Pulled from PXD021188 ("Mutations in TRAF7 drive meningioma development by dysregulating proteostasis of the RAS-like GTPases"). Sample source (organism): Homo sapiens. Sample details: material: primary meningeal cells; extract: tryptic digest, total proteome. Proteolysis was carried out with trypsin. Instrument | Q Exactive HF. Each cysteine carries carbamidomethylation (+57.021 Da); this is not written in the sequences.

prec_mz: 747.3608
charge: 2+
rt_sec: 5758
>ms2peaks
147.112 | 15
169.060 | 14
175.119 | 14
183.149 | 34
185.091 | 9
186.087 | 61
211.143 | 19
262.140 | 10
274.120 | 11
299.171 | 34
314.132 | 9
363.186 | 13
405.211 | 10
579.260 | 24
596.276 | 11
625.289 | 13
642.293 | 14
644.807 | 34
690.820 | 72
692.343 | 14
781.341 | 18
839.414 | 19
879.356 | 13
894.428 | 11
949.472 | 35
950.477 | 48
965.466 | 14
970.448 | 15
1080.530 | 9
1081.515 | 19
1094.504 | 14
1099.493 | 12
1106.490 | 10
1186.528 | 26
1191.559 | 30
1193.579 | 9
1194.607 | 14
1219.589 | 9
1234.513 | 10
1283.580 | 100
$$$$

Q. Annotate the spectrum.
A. 147.11 [y1]; 183.15 [a2]; 185.09 [PS internal]; 211.14 [b2]; 262.14 [y2]; 314.13 [PSE internal]; 363.19 [y3]; 579.26 [y5]; 642.29 [y11 2+]; 690.82 [y12 2+]; 692.34 [y6]; 839.41 [y7]; 970.45 [y8]; 1099.49 [y9]; 1186.53 [y10]; 1283.58 [y11]

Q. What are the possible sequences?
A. IPPSEMFLSETDK
How sure: 0.99

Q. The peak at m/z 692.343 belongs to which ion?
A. The ion y6 accounts for m/z 692.343: the last 6 residues (LSETDK), charge 1+.

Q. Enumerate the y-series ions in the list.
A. y1, y2, y3, y5, y6, y7, y8, y9, y10, y11 and y12.

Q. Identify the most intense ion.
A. m/z 1283.580 represents y11, namely the last 11 residues (PSEMFLSETDK), charge 1+.

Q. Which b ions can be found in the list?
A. b2.